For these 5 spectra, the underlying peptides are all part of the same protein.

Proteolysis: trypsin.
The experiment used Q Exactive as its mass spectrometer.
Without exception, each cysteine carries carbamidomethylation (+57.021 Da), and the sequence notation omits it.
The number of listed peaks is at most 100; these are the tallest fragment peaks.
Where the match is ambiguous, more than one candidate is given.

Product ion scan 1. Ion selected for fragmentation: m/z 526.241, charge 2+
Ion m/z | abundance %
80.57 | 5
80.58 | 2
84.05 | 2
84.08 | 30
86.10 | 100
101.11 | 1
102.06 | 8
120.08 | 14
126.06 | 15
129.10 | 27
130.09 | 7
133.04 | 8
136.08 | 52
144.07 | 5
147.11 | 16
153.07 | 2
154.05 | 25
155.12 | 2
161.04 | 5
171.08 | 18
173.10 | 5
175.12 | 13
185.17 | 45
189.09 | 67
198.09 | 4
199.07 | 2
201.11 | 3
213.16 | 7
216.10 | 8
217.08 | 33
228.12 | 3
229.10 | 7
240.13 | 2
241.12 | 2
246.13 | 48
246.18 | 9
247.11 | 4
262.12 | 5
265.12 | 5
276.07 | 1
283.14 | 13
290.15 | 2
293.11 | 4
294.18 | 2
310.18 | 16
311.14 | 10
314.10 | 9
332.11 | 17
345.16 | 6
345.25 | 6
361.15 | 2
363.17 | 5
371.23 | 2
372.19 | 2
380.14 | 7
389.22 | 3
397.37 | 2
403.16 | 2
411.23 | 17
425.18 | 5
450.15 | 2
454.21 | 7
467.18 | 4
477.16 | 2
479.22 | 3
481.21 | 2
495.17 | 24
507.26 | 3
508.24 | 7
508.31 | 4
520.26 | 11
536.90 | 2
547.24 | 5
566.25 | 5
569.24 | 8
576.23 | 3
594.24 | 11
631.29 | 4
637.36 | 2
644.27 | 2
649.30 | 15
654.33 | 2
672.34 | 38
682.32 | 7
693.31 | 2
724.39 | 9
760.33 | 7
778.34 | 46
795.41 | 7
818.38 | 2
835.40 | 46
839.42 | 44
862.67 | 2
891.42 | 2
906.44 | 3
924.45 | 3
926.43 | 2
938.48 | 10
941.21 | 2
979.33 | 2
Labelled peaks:
147.11 y(1) +K
310.18 y(2) +Y
411.23 y(3) +T
672.34 y(5) +FN
835.40 y(6) +Y
217.08 b(2) +SE
380.14 b(3) +Y
129.10 y(1)-H2O
130.09 y(1)-NH3
507.26 y(4)-H2O
508.24 y(4)-NH3
654.33 y(5)-H2O
818.38 y(6)-NH3
199.07 b(2)-H2O
189.09 a(2)
345.16 internal FNT-H2O
363.17 internal FNT
425.18 internal YFN
84.05 imm. E-H2O
84.08 imm. K-NH3
101.11 imm. K
102.06 imm. E
120.08 imm. F
136.08 imm. Y
Best match: SEYFNTYK
Certainty: very strong, 99%
Looks chimeric with: IVDSEYVVK, 2+, precursor 526.29. Ions: b(2) 213.16, y(2) 246.18, y(3) 345.25, y(4) 508.31, y(5) 637.36, y(6) 724.39, y(7) 839.42, y(8) 938.48

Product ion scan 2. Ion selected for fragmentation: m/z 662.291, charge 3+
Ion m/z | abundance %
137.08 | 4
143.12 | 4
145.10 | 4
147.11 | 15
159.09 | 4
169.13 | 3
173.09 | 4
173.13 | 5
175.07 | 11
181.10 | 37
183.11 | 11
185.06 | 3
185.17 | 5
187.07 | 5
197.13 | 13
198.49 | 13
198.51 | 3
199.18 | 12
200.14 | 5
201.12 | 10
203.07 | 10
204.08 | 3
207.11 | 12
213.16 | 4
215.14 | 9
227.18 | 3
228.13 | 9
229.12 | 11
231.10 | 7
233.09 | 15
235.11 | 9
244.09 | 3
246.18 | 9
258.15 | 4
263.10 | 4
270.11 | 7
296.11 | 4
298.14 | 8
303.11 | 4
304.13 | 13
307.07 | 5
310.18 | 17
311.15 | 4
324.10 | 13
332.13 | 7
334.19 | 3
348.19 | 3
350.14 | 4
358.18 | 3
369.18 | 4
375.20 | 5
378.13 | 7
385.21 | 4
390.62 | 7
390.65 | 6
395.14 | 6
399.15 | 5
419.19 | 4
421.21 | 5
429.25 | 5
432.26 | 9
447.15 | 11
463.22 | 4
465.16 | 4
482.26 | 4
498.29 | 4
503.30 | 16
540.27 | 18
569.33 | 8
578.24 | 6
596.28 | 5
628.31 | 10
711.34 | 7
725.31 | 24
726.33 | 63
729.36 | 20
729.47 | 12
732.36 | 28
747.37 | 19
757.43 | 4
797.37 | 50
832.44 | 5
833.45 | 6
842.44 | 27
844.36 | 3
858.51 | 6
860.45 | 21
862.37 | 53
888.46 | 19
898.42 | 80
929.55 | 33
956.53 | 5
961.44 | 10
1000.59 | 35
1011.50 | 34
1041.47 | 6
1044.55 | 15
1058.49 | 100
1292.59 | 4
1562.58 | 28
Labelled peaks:
147.11 y(1) +K
348.19 y(3) +NS
463.22 y(4) +D
578.24 y(5) +D
725.31 y(6) +F
862.37 y(7) +H
961.44 y(8) +V
1058.49 y(9) +P
1292.59 y(11) +SF
203.07 b(2) +DS
844.36 y(7)-H2O
1041.47 y(9)-NH3
185.06 b(2)-H2O
298.14 b(3)-H2O
175.07 a(2)
332.13 internal DFS-H2O
334.19 internal PVH
350.14 internal DFS
378.13 internal DDF
465.16 internal DDFS
596.28 internal PVHFD
Best match: DSIDDFSFPVHFDDNSK
Certainty: very strong, 99%
Looks chimeric with: YCAAELIAWVK, 2+, precursor 662.34. Ions: y(2) 246.18, b(2) 324.10, b(3) 395.14, y(3) 432.26, y(4) 503.30, y(6) 729.47, y(7) 858.51, y(8) 929.55, y(9) 1000.59

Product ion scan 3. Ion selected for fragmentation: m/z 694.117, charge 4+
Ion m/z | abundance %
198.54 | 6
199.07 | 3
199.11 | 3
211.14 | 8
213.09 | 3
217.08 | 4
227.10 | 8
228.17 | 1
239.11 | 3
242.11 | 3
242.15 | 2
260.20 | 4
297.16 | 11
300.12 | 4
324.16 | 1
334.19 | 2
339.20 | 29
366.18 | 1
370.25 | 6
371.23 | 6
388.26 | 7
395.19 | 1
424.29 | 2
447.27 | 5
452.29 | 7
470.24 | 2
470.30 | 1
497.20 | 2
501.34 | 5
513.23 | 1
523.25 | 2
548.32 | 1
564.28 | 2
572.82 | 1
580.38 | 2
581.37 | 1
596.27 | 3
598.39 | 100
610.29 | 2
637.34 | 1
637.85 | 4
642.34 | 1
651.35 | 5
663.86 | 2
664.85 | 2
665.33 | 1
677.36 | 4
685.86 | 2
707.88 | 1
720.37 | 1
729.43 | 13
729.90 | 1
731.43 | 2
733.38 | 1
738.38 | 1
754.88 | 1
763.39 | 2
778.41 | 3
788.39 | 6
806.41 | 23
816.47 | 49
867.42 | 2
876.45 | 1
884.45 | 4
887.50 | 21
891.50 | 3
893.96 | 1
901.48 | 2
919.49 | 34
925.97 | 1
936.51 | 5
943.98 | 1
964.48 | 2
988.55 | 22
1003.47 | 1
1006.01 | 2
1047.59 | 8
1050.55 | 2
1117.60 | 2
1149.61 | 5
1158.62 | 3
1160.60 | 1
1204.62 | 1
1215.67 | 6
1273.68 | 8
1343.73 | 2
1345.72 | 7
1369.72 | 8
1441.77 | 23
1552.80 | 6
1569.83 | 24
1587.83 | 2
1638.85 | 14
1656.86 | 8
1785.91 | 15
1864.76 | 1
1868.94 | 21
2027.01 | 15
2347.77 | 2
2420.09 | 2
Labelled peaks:
260.20 y(2) +LK
388.26 y(3) +Q
501.34 y(4) +L
598.39 y(5) +P
729.43 y(6) +M
816.47 y(7) +S
887.50 y(8) +A
988.55 y(9) +T
1117.60 y(10) +E
1204.62 y(11) +S
211.14 b(2) +IP
447.27 b(4) +VH
548.32 b(5) +T
677.36 b(6) +E
806.41 b(7) +E
919.49 b(8) +I
1047.59 b(9) +K
572.82 b(10)++ +P
1273.68 b(11) +E
637.34 b(11)++
685.86 b(12)++ +P
1441.77 b(13) +A
1569.83 b(14) +Q
1656.86 b(15) +S
1785.91 b(16) +E
943.98 b(17)++ +T
876.45 b(24)+++
370.25 y(3)-H2O
371.23 y(3)-NH3
581.37 y(5)-NH3
788.39 b(7)-H2O
901.48 b(8)-H2O
1552.80 b(14)-NH3
1638.85 b(15)-H2O
884.45 b(16)-H2O++
1868.94 b(17)-H2O
2027.01 b(19)-H2O
778.41 a(7)
891.50 a(8)
199.07 internal SE-H2O
199.11 internal PE-CO
217.08 internal SE
227.10 internal PE
239.11 internal HT
242.15 internal LQ
297.16 internal PAQ
324.16 internal PEP
334.19 internal PVH
339.20 internal PLQ
395.19 internal PEPA
452.29 internal PLQL
470.24 internal MPLQ
497.20 internal HTEE
513.23 internal PAQSE
523.25 internal PEPAQ
564.28 internal PVHTE
610.29 internal PEPAQS
Best match: IPVHTEEIKPEPAQSETASMPLQLK
Certainty: very strong, 99%

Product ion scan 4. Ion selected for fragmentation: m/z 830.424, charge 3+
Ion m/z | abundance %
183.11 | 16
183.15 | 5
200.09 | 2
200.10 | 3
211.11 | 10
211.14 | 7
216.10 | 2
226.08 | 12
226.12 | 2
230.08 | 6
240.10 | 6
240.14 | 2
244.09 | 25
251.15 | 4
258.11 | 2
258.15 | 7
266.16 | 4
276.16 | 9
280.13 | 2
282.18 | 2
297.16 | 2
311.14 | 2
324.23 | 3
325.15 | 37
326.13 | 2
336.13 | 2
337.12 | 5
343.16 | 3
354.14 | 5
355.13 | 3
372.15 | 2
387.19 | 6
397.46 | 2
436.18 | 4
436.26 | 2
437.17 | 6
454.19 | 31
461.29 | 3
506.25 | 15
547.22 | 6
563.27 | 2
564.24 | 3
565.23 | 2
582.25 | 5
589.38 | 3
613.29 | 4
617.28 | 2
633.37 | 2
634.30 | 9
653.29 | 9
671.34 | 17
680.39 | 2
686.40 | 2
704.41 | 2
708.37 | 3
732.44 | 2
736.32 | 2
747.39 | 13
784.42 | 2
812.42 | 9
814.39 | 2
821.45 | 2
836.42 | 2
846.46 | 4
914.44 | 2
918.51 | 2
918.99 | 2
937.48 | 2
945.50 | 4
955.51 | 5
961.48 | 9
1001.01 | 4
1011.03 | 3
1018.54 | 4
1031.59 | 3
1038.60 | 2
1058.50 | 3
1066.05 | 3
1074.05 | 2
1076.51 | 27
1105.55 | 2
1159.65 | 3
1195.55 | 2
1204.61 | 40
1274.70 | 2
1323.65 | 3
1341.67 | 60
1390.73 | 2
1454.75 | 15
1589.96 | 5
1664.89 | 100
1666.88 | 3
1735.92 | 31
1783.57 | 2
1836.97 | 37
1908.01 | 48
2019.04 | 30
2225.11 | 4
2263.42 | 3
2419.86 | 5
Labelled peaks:
276.16 y(2) +EK
506.25 y(4) +TE
634.30 y(5) +Q
747.39 y(6) +I
846.46 y(7) +V
961.48 y(8) +D
1076.51 y(9) +D
1204.61 y(10) +K
1341.67 y(11) +H
671.34 y(11)++
1454.75 y(12) +I
784.42 y(13)++ +L
1664.89 y(14) +P
1735.92 y(15) +A
1836.97 y(16) +T
918.99 y(16)++
1908.01 y(17) +A
1018.54 y(18)++ +Q
211.11 b(2) +(-17.03)-QV
325.15 b(3) +N
454.19 b(4) +E
582.25 b(5) +Q
653.29 b(6) +A
258.15 y(2)-H2O
387.19 y(3)-H2O
617.28 y(5)-NH3
1058.50 y(9)-H2O
1323.65 y(11)-H2O
945.50 y(17)-H2O++
2019.04 y(18)-NH3
1074.05 y(19)-H2O++
436.18 b(4)-H2O
437.17 b(4)-NH3
564.24 b(5)-H2O
565.23 b(5)-NH3
736.32 b(7)-H2O
183.11 a(2)
297.16 a(3)
183.15 internal PL-CO
211.14 internal PL
216.10 internal NE-CO
226.08 internal NE-H2O
240.10 internal EQ-H2O
244.09 internal NE
251.15 internal IH
258.11 internal EQ
266.16 internal HK
282.18 internal APL
324.23 internal PLI
343.16 internal VNE
354.14 internal NEQ-H2O
372.15 internal NEQ
461.29 internal PLIH
589.38 internal PLIHK
704.41 internal PLIHKD
Best match: (-17.03)-QVNEQATAPLIHKDDVIQTEEK
Certainty: very strong, 99%

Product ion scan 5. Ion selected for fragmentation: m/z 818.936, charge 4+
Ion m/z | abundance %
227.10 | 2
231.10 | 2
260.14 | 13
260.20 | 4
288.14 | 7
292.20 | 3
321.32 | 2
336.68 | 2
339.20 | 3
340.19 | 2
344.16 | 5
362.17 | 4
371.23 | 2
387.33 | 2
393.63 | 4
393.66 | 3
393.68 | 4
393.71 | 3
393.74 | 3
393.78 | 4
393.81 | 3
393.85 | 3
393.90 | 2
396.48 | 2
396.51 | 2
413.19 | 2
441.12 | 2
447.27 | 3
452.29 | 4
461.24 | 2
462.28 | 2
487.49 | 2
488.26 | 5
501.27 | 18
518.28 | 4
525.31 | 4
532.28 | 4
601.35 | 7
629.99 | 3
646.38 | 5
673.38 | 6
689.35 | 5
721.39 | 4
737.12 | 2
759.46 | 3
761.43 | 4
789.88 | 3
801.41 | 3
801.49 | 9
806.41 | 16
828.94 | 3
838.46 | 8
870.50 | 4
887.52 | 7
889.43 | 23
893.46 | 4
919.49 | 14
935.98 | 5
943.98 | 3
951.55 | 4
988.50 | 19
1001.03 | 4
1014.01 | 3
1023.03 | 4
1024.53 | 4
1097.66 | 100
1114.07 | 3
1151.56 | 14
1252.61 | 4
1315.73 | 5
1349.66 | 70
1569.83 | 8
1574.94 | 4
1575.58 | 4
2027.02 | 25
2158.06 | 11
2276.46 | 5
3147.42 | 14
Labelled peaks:
260.20 y(2) +IK
518.28 y(4) +EE
646.38 y(5) +K
759.46 y(6) +L
887.52 y(7) +Q
1097.66 y(9) +PL
1315.73 y(11) +SM
447.27 b(4)
806.41 b(7) +TEE
919.49 b(8) +I
721.39 b(13)++
1569.83 b(14) +Q
828.94 b(15)++ +S
893.46 b(16)++ +E
943.98 b(17)++ +T
371.23 y(3)-H2O
870.50 y(7)-NH3
292.20 b(3)-H2O
2027.02 b(19)-H2O
1014.01 b(19)-H2O++
2158.06 b(20)-H2O
227.10 internal PE
231.10 internal TE
339.20 internal PLQ
452.29 internal PLQL
Best match: IPVHTEEIKPEPAQSETASMPLQLKEEIK
Certainty: very strong, 99%

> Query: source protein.
Uncharacterized protein (FUT82_10830, A0A0B7GVH1, Treponema phagedenis).

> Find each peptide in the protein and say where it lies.
DSIDDFSFPVHFDDNSK (9-25), QVNEQATAPLIHKDDVIQTEEK (392-413), IPVHTEEIKPEPAQSETASMPLQLK (624-648), IPVHTEEIKPEPAQSETASMPLQLKEEIK (624-652), SEYFNTYK (676-683).

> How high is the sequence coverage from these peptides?
76 of 692 residues covered (11%).